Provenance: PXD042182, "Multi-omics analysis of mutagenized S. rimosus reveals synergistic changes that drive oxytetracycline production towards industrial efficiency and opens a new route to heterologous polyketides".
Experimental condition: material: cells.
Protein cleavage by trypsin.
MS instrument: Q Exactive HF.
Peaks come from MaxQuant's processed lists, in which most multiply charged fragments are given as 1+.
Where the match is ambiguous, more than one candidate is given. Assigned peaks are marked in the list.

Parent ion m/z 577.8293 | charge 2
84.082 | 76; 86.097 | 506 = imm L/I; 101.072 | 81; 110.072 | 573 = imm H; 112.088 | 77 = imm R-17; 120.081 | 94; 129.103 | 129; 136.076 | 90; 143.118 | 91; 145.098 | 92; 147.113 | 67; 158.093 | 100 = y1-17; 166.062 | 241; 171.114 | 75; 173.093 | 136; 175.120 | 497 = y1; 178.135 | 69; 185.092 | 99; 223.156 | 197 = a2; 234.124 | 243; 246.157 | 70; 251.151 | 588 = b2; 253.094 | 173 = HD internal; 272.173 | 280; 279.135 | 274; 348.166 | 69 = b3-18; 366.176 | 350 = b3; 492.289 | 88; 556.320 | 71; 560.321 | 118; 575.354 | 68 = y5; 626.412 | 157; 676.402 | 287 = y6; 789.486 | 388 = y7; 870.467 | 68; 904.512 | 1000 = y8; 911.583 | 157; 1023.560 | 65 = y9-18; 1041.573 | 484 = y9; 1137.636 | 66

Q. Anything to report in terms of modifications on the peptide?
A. No reportable modification.

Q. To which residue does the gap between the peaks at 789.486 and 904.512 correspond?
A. The gap comes to 115.026. The residue that fits is aspartate (D), residue mass 115.027.

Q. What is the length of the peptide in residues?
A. Peptide length = 10 residues.

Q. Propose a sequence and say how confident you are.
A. LHDLTVITSR
Assignment confidence: 0.99
Also possible: n/a

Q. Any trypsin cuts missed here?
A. The peptide contains none.

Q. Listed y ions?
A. y1, y5, y6, y7, y8 and y9.

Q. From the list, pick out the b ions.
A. b2 and b3.